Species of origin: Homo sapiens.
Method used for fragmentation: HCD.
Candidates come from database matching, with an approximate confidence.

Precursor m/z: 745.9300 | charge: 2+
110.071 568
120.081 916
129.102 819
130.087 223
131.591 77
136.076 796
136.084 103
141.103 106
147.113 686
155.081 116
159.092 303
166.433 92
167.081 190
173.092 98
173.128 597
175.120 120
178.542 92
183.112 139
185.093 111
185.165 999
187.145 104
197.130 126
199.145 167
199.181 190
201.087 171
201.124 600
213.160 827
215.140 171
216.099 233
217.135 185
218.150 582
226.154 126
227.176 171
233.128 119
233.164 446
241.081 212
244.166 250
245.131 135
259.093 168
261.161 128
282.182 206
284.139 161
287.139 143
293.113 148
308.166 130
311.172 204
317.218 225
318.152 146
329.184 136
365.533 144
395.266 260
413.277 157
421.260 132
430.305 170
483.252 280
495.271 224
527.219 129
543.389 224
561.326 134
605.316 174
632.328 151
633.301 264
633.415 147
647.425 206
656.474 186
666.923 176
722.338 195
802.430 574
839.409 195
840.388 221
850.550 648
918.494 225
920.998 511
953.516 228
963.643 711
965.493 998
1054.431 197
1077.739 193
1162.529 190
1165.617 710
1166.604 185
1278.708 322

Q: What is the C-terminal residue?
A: Lysine, i.e. K.

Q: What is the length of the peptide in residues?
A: Residues: 13.

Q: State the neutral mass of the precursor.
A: Take the m/z, subtract 1.00728, multiply what remains by 2, and you get 1489.845 Da.

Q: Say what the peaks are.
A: y1 = 147.113; y2 = 244.166; y4 = 495.271; y5 = 632.328; y7 = 802.430; y8 = 965.493; y8++ = 483.252; y10 = 1165.617; y11 = 1278.708; b2 = 213.160; b4 = 413.277; y1-H2O = 129.102; y1-NH3 = 130.087; y2-H2O = 226.154; b4-H2O = 395.266; a2 = 185.165; immonium H = 110.071; immonium Y = 136.076

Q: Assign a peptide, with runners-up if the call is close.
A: VLLSIYGLHHNPK, confident

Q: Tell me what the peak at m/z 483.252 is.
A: The signal at m/z 483.252 is annotated y8++: the last 8 residues (YGLHHNPK), charge 2+.